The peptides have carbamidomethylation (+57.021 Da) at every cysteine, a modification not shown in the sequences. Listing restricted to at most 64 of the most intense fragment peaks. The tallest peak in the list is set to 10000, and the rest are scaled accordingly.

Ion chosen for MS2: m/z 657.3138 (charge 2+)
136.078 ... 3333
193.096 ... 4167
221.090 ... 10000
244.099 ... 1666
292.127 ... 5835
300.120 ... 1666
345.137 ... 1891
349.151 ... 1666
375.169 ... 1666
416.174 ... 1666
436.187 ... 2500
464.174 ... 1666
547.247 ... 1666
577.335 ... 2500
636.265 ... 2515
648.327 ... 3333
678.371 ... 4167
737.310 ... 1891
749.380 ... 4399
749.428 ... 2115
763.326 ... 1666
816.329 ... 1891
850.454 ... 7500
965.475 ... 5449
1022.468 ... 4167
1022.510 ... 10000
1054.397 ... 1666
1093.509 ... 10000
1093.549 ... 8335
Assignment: GYAGDTATTSEIK [99%]
Chemical formula: C55H88N14O23
Error: -1.2 ppm
Bonds covered: 6 of 12
Protein: Osmotically-inducible protein Y (osmY, P0AFH8)
Protein positions: 131-143
Taxon: Escherichia coli
Residues the ladder does not order: G1-Y2, T6-A7, T9-K13
Marked peaks: 678.37 = y6, 850.45 = y8, 965.48 = y9, 1022.51 = y10, 1093.55 = y11, 221.09 = b2, 292.13 = b3, 349.15 = b4, 464.17 = b5, 636.27 = b7, 737.31 = b8, 193.10 = a2, 136.08 = immonium Y

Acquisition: The sample originates from Escherichia coli. Conditions of this sample: extract: phosphopeptide enrichment. The sample was digested using trypsin. Instrument for these spectra: TripleTOF 5600.